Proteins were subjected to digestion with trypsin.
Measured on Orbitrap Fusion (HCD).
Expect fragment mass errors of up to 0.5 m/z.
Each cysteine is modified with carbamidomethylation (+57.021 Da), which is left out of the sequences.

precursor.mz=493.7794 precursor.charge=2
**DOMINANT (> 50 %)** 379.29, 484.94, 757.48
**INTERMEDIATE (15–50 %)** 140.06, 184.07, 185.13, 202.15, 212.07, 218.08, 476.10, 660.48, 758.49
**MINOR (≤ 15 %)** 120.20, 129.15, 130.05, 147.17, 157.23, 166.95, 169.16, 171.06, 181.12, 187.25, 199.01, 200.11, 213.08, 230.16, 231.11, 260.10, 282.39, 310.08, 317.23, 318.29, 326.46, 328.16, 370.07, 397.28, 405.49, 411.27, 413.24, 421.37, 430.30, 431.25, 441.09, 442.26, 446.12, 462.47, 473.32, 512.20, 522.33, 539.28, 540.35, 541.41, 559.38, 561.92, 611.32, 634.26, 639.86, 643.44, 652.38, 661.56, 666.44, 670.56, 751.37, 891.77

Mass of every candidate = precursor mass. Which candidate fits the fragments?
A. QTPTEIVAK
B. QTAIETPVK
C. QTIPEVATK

QTPTEIVAK (A).

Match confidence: very high
Fragment assignments:
129.15  y1-H2O
147.17  y1
202.15  a2
212.07  b2-H2O
218.08  y2
230.16  b2
310.08  b3-NH3
317.23  y3
379.29  y7^2+
411.27  b4-NH3
430.30  y4
431.25  y4 isotope
484.94  precursor-H2O^2+
539.28  b5-H2O
540.35  b5-NH3
559.38  y5
643.44  y6-NH3
652.38  b6-H2O
660.48  y6
661.56  y6 isotope
751.37  b7-H2O
757.48  y7
758.49  y7 isotope